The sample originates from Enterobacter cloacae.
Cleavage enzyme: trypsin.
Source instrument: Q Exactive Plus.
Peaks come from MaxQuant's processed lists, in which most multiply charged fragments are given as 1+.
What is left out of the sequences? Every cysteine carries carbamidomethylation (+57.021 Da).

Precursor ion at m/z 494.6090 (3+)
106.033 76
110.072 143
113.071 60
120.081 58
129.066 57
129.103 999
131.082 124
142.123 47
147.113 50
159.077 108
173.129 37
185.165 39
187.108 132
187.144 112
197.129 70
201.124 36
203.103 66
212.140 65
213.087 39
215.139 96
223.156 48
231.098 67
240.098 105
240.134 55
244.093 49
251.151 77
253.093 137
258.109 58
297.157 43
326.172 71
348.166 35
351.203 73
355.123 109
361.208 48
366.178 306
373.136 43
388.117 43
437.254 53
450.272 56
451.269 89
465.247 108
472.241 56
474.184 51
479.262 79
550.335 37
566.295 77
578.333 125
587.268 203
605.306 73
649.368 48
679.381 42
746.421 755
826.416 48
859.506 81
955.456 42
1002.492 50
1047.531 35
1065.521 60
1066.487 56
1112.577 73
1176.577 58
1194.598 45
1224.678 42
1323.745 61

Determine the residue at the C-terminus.
That is lysine (K).

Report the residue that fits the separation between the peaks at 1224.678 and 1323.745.
The gap comes to 99.067. The residue that fits is valine (V), residue mass 99.068.

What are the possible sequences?
GTVIDHIPAQVGFK
Estimated confidence: 99%

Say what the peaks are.
147.113 -> y(1) | 351.203 -> y(3) | 450.272 -> y(4) | 578.333 -> y(5) | 649.368 -> y(6) | 746.421 -> y(7) | 859.506 -> y(8) | 1224.678 -> y(11) | 1323.745 -> y(12) | 159.077 -> b(2) | 129.103 -> y(1)-18 | 240.134 -> b(3)-18 | 605.306 -> b(6)-18 | 131.082 -> a(2) | 297.157 -> int PAQ | 366.178 -> int IDH | 465.247 -> int VIDH | 479.262 -> int IDHI | 110.072 -> immonium H | 120.081 -> immonium F

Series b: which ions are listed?
b2.